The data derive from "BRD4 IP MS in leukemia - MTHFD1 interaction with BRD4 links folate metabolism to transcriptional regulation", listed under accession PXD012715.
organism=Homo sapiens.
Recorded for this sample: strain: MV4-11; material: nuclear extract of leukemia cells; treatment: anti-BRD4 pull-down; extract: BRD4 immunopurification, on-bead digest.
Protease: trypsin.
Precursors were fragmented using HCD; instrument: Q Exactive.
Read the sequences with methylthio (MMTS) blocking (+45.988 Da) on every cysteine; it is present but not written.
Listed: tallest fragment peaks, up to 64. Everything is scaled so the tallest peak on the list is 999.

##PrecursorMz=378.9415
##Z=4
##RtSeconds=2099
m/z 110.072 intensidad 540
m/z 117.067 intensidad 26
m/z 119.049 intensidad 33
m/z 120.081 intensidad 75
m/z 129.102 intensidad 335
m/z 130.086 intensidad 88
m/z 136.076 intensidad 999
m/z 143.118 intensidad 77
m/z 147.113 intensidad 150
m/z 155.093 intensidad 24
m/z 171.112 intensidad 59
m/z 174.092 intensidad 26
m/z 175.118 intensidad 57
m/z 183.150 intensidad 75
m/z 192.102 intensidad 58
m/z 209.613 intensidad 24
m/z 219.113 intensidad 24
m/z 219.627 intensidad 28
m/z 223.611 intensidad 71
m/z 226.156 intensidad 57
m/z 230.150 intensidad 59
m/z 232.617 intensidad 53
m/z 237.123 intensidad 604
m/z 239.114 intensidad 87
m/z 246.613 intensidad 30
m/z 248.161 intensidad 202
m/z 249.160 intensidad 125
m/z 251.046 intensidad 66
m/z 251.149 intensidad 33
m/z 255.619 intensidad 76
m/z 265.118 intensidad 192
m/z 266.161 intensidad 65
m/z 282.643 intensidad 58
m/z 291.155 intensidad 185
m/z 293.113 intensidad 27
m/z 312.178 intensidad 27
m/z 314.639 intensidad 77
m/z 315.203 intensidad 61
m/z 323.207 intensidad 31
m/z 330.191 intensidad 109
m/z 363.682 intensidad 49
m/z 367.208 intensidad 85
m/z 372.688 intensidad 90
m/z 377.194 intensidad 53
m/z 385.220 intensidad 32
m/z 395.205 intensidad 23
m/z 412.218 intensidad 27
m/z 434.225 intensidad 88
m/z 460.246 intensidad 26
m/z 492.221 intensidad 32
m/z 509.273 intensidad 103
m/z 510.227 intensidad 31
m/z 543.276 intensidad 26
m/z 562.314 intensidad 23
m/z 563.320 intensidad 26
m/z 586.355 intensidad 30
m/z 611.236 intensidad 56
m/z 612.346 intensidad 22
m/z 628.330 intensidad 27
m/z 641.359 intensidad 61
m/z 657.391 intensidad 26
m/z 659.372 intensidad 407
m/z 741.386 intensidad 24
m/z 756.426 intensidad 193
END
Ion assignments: 147.113 [y1 +K] | 248.161 [y2 +T] | 385.220 [y3 +H] | 612.346 [y5 +NL] | 741.386 [y6 +E] | 266.161 [b2 +HK] | 395.205 [b3 +E] | 510.227 [b4 +D] | 255.619 [b4(2+)] | 129.102 [y1-H2O] | 130.086 [y1-NH3] | 230.150 [y2-H2O] | 377.194 [b3-H2O] | 492.221 [b4-H2O] | 246.613 [b4-H2O(2+)] | 367.208 [a3] | 110.072 [Imm-H] | 136.076 [Imm-Y]
Best hit: HKEDVYENLHTK
Probability: 0.99
Other candidates: none close
Modified residues: none
Theoretical neutral mass: 1511.7369 Da
Precursor error: +0.0 ppm
Matched intensity: 43%
Cleavages seen: 8 of 11
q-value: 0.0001
Protein: Tyrosine-protein phosphatase non-receptor type 6 (PTPN6, P29350)
Protein's organism: Homo sapiens
Observed mass: 1511.737 Da
Residues whose order the peaks leave open: H1-K2, V5-Y6, N8-L9